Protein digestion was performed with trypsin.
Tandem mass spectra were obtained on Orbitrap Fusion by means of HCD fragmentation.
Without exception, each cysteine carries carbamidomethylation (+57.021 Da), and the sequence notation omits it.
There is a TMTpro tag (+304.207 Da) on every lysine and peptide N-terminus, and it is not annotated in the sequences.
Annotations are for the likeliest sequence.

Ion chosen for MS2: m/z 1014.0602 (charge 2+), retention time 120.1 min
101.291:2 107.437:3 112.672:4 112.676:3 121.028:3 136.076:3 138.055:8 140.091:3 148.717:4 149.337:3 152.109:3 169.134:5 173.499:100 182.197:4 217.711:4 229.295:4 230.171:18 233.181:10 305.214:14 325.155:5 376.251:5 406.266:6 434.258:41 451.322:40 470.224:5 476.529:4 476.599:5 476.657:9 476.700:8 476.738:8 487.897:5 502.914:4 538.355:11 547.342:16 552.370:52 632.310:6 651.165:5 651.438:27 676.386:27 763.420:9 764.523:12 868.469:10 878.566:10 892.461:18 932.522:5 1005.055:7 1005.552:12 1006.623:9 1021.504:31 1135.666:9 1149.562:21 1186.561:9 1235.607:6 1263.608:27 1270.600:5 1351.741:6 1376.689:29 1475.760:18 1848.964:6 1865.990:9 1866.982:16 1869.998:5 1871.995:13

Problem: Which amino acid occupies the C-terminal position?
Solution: Lysine [K].

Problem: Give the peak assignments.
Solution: 451.322 = y1 +K | 552.370 = y2 +T | 651.438 = y3 +V | 764.523 = y4 +L | 878.566 = y5 +N | 1006.623 = y6 +Q | 1135.666 = y7 +E | 1351.741 = y9 +SE | 434.258 = b1 +E | 547.342 = b2 +I | 676.386 = b3 +E | 763.420 = b4 +S | 892.461 = b5 +E | 1021.504 = b6 +E | 1149.562 = b7 +Q | 1263.608 = b8 +N | 1376.689 = b9 +L | 1475.760 = b10 +V | 406.266 = a1 | 1235.607 = a8 | 1005.055 = parent-H2O++ | 1005.552 = parent-NH3++ | 305.214 = tag ion

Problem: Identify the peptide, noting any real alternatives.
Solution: EIESEEQNLVTK 0.99

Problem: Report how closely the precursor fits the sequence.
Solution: Compared with the calculated m/z (1014.0612), the error amounts to -1.0 ppm.

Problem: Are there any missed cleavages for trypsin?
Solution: Zero missed sites.

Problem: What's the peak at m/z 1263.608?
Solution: What appears at m/z 1263.608 is b8, namely the first 8 residues (EIESEEQN), charge 1+.